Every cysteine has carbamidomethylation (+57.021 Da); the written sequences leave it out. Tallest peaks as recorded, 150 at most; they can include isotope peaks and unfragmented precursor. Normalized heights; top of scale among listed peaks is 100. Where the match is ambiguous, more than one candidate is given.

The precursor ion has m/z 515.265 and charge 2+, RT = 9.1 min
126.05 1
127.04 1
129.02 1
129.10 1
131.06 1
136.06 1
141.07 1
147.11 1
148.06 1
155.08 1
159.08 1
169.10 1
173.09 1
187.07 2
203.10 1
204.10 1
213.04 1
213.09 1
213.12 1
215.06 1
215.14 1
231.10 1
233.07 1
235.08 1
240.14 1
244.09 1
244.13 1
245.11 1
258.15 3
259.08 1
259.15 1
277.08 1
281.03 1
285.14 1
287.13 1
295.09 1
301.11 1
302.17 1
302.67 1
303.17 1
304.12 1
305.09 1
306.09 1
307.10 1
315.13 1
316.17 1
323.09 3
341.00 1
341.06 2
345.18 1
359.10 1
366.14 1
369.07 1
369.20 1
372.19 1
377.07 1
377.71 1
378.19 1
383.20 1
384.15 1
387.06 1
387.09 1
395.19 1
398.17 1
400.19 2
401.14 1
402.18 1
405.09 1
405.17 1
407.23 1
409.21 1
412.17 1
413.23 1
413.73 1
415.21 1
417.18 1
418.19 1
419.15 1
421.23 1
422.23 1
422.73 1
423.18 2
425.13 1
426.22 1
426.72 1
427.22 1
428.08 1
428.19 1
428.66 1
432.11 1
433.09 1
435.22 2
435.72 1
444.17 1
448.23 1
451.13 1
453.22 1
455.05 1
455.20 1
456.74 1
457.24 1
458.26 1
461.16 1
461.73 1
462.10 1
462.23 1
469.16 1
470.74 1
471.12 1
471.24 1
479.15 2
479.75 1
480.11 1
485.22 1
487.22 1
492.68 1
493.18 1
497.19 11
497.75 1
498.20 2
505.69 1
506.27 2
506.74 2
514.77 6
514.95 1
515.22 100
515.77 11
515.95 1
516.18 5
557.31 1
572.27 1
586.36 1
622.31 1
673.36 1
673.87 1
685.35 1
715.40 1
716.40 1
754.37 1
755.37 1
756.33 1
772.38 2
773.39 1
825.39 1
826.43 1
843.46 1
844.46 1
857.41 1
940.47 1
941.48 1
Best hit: ADQEKISPAA
Confidence: near certain, 99%
Alternative assignments: n/a
Elemental formula: C43H72N12O17
Calculated mass: 1028.5138 Da
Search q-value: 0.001
Protein match: Pyrroline-5-carboxylate reductase 2 (PYCR2, Q96C36)
Observed mass: 1028.515 Da
Residues whose order the peaks leave open: none
Explained peaks: 159.08 a2, 187.07 b2, 240.14 y3-H2O, 258.15 y3, 259.15 y3 iso1, 287.13 a3, 315.13 b3, 345.18 y4, 413.23 y8-H2O++, 413.73 y8-H2O++ iso1, 422.23 y8++, 422.73 y8++ iso1, 426.22 b8-H2O++, 426.72 b8-H2O++ iso1, 435.22 b8++, 435.72 b8++ iso1, 444.17 b4, 458.26 y5, 461.73 b9-H2O++, 462.23 b9-NH3++, 470.74 b9++, 471.24 b9++ iso1, 479.75 y9++, 572.27 b5, 586.36 y6, 685.35 b6, 715.40 y7, 716.40 y7 iso1, 754.37 b7-H2O, 755.37 b7-H2O iso1, 772.38 b7, 773.39 b7 iso1, 826.43 y8-NH3, 843.46 y8, 844.46 y8 iso1, 940.47 b9, 941.48 b9 iso1

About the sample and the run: The sample was sourced from Homo sapiens. Sample conditions: strain: A375; material: melanoma cells; genotype: wild type; extract: MHC class I immunopeptides (mild acid elution); method: Orbitrap Astral, data dependent acquisition. The workflow contained no protease digestion step. MS2 fragmentation method: HCD.